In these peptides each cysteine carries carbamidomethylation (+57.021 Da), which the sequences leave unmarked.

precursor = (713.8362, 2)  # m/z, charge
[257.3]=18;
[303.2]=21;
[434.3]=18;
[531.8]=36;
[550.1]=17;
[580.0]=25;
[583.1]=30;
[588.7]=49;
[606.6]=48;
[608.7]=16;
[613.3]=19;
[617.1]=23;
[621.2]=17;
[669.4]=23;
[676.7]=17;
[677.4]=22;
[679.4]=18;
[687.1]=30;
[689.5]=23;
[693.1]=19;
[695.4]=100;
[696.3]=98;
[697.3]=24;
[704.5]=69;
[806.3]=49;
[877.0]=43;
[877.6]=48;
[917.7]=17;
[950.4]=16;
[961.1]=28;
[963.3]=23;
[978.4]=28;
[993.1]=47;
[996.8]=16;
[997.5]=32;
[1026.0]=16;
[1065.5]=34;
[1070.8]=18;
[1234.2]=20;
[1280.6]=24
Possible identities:
1) ITFSTAENEMQR, 99%
Modified residues: none
Molecular formula: C59H95N17O22S
Intensity explained: 30%
Bond coverage: 8 of 11
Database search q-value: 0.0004
Taxon: Trichococcus patagoniensis
Residues whose order the peaks leave open: I1-T2, N8-E9, Q11-R12
Matched peaks: 303.2 -> y2, 434.3 -> y3, 550.1 -> b5, 606.6 -> y10(2+), 621.2 -> b6, 677.4 -> y5, 704.5 -> p-H2O(2+), 806.3 -> y6, 877.6 -> y7, 978.4 -> y8, 1065.5 -> y9

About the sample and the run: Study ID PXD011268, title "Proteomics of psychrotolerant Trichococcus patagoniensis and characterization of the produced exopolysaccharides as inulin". organism=Trichococcus patagoniensis. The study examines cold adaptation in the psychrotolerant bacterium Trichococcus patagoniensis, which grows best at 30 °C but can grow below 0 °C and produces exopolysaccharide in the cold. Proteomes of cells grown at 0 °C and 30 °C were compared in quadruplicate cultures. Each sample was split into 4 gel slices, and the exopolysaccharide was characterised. The protease used was trypsin. Mass spectrometer: LTQ Orbitrap. Fragmentation method: CID. The fragment scans are low resolution (about ±0.5 m/z).